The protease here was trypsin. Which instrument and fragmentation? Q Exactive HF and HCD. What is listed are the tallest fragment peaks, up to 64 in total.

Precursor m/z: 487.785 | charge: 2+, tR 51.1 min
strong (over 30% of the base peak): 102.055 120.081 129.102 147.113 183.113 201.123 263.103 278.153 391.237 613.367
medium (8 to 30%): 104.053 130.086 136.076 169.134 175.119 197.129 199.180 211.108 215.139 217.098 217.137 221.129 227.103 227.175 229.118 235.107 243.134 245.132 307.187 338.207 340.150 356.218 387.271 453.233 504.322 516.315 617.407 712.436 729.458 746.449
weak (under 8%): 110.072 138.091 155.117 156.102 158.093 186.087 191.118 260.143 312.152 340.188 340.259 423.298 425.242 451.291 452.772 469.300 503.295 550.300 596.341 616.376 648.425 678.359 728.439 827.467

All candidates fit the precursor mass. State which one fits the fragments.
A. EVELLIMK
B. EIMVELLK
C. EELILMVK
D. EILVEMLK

EVELLIMK, labeled A. Per candidate, the matched b and y ions number 7 for A, 2 for B, 1 for C and 4 for D.

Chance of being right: 99%
Annotated peaks:
| m/z | ion |
|---|---|
| 278.15 | y2 |
| 201.12 | a2 |
| 147.11 | y1 |
| 102.06 | a1 |
| 391.24 | y3 |
| 129.10 | y1-18 |
| 504.32 | y4 |
| 211.11 | b2-18 |
| 356.22 | ELL internal |
| 130.09 | y1-17 |
| 746.45 | y6 |
| 340.15 | b3-18 |
| 617.41 | y5 |
| 453.23 | b4-18 |
| 104.05 | Imm-M |
| 338.21 | ELL-18 internal |
| 229.12 | b2 |
| 728.44 | y6-18 |
| 260.14 | y2-18 |
| 340.26 | LLI internal |
| 469.30 | ELLI internal |
Probably mixed in: FDVPELVR (2+, m/z 487.77): y1 175.12, b2 263.10, y3 387.27, y4 516.32, y5 613.37, y6 712.44, y7 827.47